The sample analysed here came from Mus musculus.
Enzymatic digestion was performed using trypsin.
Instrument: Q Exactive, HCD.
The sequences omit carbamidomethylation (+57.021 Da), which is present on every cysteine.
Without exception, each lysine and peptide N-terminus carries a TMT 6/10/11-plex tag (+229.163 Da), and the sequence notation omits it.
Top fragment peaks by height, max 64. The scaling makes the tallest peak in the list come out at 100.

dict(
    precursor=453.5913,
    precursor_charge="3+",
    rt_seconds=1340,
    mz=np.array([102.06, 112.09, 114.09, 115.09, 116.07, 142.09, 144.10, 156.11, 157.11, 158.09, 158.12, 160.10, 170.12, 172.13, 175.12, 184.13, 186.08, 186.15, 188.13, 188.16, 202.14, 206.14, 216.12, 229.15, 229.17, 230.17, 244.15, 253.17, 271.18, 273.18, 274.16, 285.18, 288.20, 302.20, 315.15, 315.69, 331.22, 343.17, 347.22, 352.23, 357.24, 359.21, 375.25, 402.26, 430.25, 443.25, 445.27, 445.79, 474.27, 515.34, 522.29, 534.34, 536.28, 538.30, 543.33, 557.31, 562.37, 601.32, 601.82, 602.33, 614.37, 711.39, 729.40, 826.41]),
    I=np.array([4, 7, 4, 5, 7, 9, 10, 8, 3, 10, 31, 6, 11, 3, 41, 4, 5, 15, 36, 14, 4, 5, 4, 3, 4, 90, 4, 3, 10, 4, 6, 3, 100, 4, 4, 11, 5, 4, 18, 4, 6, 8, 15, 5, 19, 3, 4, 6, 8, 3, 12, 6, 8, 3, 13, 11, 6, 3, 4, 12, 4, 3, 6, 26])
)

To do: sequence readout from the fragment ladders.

Neutral mass 1357.752 Da (precursor m/z 453.5913, 3+).

The y ions, taken from the C-terminus, build up from water plus a proton (19.018):
y1 175.12: +156.10 = R
y2 288.20: +113.08 = L/I
y 474.27: +186.07 = a gap consistent with W, or A + D, or E + G
Going from the last y ion to the whole peptide (MH+): 884.49 = residues left unassigned

Here is the b series, read from the N-terminus and starting from a proton (1.007):
b1 359.21: +358.20 = E with the terminal +229.16
b2 430.25: +71.04 = A
b3 543.33: +113.08 = L/I
b4 614.37: +71.04 = A
b5 729.40: +115.03 = D

From b 729.40, y 474.27 and the neutral mass: 156.10 = R

These singly charged ions give only part of the sequence: EALADR{186.07}LR. L stands for leucine or isoleucine, which have the same mass.

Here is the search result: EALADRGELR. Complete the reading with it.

GE weighs 186.064, for the gap of 186.07.
The peptide's calculated mass is 1357.752 Da.

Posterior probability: 99%
Marked peaks:
y2 288.20
whole tag 230.17
y1 175.12
b2 430.25
b3 543.33
y5²⁺ 315.69
y1-NH3 158.09
y2-NH3 271.18
b1 359.21
b8²⁺ 536.28
y4 474.27
imm. R-NH3 112.09
b5 729.40
a1 331.22
a2 402.26
imm. E 102.06
b4 614.37
int(ADR) 343.17
b5-H2O 711.39
y1-H2O 157.11
b6²⁺ 443.25
a3 515.34